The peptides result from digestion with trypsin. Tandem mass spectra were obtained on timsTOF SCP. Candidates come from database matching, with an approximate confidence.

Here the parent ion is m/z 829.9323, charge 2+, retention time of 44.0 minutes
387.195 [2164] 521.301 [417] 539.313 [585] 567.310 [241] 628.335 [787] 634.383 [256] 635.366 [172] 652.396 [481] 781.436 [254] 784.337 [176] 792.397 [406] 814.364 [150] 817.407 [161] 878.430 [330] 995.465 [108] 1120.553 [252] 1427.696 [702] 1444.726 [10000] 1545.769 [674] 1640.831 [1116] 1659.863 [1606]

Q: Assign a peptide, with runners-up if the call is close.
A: LTPLNLESYLQPDR
Confidence: firm, 99%

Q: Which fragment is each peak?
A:
  387.195 y3
  628.335 y5
  878.430 y7
  1120.553 y9
  1444.726 y12
  1545.769 y13
  539.313 b5
  652.396 b6
  781.436 b7
  1427.696 y12-17
  521.301 b5-18
  634.383 b6-18
  635.366 b6-17
  567.310 internal PLNLE